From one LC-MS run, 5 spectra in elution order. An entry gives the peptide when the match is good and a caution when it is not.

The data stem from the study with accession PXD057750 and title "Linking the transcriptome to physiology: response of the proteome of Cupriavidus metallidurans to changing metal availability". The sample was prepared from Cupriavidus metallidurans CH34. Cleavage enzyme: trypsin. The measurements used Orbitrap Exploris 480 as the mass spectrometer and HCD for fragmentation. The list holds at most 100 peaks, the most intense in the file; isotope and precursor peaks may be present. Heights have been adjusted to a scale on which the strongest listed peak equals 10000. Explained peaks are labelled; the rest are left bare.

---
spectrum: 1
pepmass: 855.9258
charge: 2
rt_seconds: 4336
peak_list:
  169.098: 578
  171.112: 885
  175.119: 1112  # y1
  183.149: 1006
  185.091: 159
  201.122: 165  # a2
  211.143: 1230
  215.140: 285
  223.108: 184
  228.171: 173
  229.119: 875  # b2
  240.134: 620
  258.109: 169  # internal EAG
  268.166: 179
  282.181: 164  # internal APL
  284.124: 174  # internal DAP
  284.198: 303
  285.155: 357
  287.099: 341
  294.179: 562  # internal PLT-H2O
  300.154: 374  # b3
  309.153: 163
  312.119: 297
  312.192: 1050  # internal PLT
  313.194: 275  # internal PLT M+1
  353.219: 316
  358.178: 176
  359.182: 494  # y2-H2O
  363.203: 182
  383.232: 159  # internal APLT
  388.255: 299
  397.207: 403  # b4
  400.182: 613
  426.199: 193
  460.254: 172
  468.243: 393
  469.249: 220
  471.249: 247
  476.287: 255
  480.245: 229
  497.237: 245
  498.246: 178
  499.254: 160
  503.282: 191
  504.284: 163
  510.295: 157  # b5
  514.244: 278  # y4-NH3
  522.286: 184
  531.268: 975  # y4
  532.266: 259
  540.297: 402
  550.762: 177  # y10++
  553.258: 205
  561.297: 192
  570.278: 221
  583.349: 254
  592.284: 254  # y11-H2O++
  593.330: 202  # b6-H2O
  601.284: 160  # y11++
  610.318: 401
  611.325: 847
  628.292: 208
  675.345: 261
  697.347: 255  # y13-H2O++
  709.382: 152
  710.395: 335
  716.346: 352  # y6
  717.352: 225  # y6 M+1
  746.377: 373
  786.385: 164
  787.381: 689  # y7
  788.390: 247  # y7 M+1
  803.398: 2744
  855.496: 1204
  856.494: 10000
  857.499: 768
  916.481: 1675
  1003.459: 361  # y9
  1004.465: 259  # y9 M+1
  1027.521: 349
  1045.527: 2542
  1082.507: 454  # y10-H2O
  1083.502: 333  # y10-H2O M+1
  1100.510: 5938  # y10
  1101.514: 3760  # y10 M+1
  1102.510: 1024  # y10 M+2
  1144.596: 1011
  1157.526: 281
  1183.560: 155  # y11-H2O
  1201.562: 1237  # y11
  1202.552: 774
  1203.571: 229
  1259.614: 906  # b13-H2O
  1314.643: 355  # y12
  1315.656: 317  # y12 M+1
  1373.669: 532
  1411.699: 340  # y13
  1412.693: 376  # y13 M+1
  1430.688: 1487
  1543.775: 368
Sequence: LDAPLTPSEAGQPGW(+15.99)R
Assignment confidence: 0.50
Runners-up: LDAPLTPSEAGQP(+15.99)GWR (confidence 0.25)
Same sequence; the site is what is uncertain.
Precursor neutral mass: 1709.837 Da

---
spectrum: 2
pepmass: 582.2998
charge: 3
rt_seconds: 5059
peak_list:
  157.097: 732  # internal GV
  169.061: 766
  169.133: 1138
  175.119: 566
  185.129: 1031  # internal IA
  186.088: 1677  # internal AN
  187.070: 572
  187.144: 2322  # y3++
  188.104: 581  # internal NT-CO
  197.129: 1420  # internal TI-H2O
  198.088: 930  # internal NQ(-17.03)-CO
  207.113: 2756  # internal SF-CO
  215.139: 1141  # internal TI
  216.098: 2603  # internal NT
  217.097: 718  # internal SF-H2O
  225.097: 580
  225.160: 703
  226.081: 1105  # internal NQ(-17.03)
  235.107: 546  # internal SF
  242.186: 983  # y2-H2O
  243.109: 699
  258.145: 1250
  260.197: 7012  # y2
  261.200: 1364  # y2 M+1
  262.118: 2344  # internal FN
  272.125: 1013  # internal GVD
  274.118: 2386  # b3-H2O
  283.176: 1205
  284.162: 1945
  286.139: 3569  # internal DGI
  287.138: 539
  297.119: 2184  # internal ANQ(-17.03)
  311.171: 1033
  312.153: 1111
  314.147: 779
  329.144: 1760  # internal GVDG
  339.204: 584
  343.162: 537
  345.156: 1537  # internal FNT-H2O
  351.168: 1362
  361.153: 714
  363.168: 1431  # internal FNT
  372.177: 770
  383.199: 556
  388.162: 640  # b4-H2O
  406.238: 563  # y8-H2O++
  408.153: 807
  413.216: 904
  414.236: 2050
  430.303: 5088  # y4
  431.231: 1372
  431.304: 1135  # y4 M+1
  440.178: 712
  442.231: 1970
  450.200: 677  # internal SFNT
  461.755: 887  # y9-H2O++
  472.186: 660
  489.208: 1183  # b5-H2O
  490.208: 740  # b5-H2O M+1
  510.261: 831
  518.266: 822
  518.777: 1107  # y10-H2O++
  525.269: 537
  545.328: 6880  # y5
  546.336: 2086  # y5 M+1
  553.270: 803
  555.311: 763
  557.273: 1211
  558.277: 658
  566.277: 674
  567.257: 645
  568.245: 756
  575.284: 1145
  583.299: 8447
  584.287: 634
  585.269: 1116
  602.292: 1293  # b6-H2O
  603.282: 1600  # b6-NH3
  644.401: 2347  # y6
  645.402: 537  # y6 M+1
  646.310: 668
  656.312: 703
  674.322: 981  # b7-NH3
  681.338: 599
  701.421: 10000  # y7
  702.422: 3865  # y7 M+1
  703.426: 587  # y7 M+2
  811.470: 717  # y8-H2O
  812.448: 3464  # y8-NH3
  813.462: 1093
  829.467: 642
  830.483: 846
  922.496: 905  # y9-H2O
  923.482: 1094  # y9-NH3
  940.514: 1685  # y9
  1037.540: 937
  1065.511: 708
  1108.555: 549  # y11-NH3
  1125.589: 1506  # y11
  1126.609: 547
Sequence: GSFNTIANQ(-17.03)QGVDGIIK
Assignment confidence: 0.55
Runners-up: GSFNTIAN(-17.03)QQGVDGIIK (confidence 0.15)
Same sequence; the site is what is uncertain.
Precursor neutral mass: 1743.878 Da

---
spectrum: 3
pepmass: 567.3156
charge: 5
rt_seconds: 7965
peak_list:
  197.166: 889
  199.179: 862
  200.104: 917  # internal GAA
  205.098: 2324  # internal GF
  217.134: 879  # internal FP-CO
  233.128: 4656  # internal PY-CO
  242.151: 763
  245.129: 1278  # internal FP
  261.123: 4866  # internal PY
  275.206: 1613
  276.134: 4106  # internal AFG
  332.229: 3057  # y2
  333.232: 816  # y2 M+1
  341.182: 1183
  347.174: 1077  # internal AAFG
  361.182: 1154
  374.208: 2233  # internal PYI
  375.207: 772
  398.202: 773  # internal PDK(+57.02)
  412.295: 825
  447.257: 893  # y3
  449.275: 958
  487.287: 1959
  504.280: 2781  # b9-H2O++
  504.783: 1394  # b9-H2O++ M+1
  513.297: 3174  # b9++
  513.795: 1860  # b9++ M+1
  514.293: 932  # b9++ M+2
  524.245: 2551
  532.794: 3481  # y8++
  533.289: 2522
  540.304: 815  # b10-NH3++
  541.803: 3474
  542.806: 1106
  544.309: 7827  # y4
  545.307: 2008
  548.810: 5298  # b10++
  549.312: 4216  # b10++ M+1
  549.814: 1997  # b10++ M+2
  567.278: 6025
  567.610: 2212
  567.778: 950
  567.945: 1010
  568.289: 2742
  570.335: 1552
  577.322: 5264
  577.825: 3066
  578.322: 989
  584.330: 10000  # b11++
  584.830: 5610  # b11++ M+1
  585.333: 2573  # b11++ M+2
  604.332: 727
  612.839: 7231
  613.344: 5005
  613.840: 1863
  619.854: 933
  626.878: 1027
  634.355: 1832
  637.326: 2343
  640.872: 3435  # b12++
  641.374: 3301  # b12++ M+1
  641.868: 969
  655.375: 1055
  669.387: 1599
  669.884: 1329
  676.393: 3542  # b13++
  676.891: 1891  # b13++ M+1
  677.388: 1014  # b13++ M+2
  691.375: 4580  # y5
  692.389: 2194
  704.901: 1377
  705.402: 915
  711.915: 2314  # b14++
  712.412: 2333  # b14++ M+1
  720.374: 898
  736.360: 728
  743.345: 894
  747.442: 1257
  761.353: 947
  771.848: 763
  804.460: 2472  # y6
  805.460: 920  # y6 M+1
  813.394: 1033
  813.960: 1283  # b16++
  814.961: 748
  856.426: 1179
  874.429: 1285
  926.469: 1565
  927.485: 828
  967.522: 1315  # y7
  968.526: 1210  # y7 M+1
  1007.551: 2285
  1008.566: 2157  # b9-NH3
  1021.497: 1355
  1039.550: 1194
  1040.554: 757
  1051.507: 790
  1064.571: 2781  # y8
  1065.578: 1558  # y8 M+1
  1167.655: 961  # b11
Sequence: KLILSGFHEAALAAFGAAPYIFPDK(+57.02)K
Assignment confidence: 0.65
Runners-up: KLILSGFHEAALAAFGAAPYIFPDKK(+57.02) (confidence 0.05)
Same sequence; the site is what is uncertain.
Precursor neutral mass: 2831.542 Da

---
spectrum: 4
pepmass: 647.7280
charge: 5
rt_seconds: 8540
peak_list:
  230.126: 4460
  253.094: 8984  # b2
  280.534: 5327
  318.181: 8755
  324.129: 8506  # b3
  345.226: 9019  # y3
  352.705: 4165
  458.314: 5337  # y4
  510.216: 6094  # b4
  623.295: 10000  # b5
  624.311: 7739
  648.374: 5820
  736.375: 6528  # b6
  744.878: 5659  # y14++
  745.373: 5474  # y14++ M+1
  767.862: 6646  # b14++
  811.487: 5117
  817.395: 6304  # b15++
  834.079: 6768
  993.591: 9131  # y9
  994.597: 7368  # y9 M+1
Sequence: HDAWIIVDDAHGFGVLGEN(+0.98)GHGVLEHLGLR
Assignment confidence: 0.90
Matched intensity: 66%
Backbone bonds with an ion: 11 of 29
Precursor neutral mass: 3233.604 Da

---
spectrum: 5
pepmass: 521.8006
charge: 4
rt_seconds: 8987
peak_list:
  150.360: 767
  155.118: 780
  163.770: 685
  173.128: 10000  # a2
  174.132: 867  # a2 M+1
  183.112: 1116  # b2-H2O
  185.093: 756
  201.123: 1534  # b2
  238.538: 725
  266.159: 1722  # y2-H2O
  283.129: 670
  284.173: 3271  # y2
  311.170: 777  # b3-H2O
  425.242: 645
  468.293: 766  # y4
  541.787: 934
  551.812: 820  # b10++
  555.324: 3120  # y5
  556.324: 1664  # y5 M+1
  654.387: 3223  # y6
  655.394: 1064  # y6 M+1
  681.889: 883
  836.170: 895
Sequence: TVQT(-18.01)VLVHLENTIVSAIHK
Assignment confidence: 0.15
Runners-up: TVQTVLVHLENT(-18.01)IVSAIHK (confidence 0.10); T(-18.01)VQTVLVHLENTIVSAIHK (confidence 0.05); TVQTVLVHLE(-18.01)NTIVSAIHK (confidence 0.05)
Same sequence; the site is what is uncertain.
Precursor neutral mass: 2083.173 Da